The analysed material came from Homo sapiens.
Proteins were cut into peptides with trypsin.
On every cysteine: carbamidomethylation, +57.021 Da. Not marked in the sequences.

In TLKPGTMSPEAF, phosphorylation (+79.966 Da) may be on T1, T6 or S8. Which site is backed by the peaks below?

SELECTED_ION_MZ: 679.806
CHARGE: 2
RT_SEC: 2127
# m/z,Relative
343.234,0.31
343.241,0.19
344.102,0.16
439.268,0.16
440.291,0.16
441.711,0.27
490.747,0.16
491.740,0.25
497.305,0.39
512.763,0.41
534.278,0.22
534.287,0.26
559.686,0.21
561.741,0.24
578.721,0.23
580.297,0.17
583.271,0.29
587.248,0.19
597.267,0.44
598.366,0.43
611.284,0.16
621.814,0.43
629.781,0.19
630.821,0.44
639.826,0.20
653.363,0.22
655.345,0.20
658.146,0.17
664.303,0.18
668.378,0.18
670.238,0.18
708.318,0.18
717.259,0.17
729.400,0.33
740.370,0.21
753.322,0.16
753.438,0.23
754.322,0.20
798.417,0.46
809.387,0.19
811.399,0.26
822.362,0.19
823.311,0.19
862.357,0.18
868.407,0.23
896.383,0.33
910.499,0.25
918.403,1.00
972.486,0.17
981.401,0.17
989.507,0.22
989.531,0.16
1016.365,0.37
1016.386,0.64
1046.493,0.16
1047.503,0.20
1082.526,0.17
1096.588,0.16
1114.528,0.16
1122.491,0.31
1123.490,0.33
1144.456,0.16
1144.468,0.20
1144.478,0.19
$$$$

Agreement with b6 at 598.366 and b7 at 729.400 is found for S8 but not for T6. Looking at b5 at 497.305, b6 at 598.366 and y9 at 1016.386, the match is with S8, not with T1. site: S8 | peptide: TLKPGTMS(+79.97)PEAF.

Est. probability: 99%
Assigned peaks:
343.234 b3
440.291 b4
497.305 b5
512.763 b10-H3PO4^2
561.741 b10^2
580.297 y11-H3PO4^2
597.267 b11^2
598.366 b6
630.821 p-H3PO4^2
729.400 b7
798.417 b8-H3PO4
868.407 a8
896.383 b8
918.403 y9-H3PO4
1016.386 y9
1046.493 y10-H3PO4
1047.503 y10-H3PO4 iso1
1122.491 b10
1123.490 b10 iso1
1144.478 y10